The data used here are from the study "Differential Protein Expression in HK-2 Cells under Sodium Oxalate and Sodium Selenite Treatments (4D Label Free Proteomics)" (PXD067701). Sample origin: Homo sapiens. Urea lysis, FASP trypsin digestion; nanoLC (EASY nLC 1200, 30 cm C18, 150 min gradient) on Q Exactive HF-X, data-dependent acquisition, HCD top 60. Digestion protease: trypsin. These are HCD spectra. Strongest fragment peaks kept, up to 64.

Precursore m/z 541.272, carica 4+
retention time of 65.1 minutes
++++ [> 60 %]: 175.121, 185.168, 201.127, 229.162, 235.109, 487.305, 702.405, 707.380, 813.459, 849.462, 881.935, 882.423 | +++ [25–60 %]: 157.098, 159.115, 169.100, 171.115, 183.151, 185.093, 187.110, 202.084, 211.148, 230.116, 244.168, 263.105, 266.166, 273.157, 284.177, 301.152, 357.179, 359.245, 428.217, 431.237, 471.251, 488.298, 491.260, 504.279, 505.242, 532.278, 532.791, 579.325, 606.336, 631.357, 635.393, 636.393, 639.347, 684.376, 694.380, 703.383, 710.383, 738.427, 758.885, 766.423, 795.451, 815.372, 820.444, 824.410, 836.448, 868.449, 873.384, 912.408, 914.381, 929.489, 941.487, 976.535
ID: VSGGVDMSSHQEVFASLFHK - good, 90%
PTMs: none; Molecular formula: C95H144N26O30S; Share of listed intensity explained: 28%; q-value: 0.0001; Observed mass: 2161.059 Da; Order taken from the database: V1-S2, S8-V13, S16-L17, H19-K20
Fragment ions:
y15^2	881.935
y7	849.462
y6	702.405
internal-SGG	202.084
y14^2	824.410
b2	187.110
a2	159.115
y5	631.357
y13^2	758.885
y2	284.177
y3	431.237
y6-H2O	684.376
a4	273.157
b2-H2O	169.100
b4	301.152
y15-NH3^2	873.384
internal-QEV	357.179